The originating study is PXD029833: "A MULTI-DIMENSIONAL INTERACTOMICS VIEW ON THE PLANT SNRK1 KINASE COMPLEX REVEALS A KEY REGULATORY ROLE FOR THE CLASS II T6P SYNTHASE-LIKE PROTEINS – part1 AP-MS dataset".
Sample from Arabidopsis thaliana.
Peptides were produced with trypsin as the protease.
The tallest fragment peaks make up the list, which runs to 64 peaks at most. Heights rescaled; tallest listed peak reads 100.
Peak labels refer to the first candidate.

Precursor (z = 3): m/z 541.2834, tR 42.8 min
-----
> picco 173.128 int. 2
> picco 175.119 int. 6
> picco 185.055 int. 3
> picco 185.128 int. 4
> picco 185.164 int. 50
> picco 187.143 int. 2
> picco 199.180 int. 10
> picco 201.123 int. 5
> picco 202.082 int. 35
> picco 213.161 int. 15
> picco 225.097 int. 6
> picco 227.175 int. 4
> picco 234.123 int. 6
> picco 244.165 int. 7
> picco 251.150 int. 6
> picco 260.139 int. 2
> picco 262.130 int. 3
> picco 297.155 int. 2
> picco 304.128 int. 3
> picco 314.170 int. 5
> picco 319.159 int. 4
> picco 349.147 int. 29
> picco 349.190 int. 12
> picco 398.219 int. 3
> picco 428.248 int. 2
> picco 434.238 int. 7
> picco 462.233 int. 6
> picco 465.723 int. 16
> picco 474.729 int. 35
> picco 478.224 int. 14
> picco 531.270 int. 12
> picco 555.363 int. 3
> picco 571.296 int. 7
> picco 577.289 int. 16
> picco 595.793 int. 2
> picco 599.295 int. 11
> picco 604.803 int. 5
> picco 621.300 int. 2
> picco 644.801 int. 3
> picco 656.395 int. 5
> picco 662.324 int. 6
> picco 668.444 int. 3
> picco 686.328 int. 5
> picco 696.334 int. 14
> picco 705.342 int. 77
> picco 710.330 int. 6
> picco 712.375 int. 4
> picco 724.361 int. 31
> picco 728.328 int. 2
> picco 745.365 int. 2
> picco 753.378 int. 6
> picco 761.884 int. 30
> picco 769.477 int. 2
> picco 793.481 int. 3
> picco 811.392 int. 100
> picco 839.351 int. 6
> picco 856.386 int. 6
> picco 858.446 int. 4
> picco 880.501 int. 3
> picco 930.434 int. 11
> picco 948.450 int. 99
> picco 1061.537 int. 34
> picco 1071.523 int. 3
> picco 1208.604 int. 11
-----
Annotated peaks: 175.119 [y1]; 478.224 [y4]; 577.289 [y5]; 724.361 [y6]; 811.392 [y7]; 948.450 [y8]; 474.729 [y8^2+]; 1061.537 [y9]; 531.270 [y9^2+]; 1208.604 [y10]; 604.803 [y10^2+]; 705.342 [y12^2+]; 761.884 [y13^2+]; 213.161 [b2]; 930.434 [y8-18]; 465.723 [y8-18^2+]; 696.334 [y12-18^2+]; 753.378 [y13-17^2+]; 185.164 [a2]; 173.128 [int. LS-28]; 201.123 [int. LS]; 202.082 [int. SN]; 225.097 [int. HS]; 251.150 [int. LH]; 398.219 [int. FLH]; 462.233 [int. LSNF]
Ranking:
1. VLSNFLHSFVESSR: 99%
Mods: none; Molecular formula: C73H112N20O22; Theoretical neutral mass: 1620.8260 Da; Mass error: +1.5 ppm; Intensity explained: 77%; Cleavages seen: 10 of 13